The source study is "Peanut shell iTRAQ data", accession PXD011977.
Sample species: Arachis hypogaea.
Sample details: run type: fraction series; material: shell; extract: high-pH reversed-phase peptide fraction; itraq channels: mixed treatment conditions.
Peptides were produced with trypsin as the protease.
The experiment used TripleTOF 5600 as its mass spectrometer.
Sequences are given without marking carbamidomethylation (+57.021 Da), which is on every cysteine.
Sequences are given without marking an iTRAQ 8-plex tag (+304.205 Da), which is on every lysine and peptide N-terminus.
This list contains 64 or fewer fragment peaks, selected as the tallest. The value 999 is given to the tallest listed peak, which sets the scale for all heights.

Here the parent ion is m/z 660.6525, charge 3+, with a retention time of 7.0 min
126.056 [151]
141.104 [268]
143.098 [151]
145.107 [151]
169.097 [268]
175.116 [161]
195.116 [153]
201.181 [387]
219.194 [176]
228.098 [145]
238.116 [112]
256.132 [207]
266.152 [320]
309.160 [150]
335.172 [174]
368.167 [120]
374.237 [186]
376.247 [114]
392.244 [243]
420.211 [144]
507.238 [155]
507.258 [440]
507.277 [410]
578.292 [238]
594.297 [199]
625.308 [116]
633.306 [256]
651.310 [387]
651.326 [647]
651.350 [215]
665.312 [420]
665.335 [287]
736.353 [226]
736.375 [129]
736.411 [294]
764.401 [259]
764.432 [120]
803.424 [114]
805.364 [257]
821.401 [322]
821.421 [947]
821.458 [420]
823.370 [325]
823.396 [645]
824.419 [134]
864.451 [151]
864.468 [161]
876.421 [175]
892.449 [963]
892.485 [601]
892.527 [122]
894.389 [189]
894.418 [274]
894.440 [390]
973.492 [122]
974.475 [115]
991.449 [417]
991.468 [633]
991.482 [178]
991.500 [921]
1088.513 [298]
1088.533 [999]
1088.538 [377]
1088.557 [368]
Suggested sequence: SDSGLGAPPASASASASSR
Confidence in the match: almost certain
Modified residues: only the fixed ones; Error: -25.5 ppm; Share of listed intensity explained: 45%; Bonds covered: 15 of 18; Stretches of unproven order: S15-S18
Matched peaks: [(169.097, "int(AP)"), (175.116, "y1"), (392.244, "b1"), (507.258, "y5"), (507.277, "b2"), (578.292, "y6"), (594.297, "b3"), (633.306, "b4-H2O"), (651.326, "b4"), (665.312, "y7"), (665.335, "y15²⁺"), (736.353, "y8"), (736.411, "a5"), (764.401, "b5"), (803.424, "b6-H2O"), (805.364, "y9-H2O"), (821.421, "b6"), (823.396, "y9"), (864.468, "a7"), (876.421, "y10-H2O"), (892.485, "b7"), (894.418, "y10"), (991.482, "y11"), (1088.533, "y12")]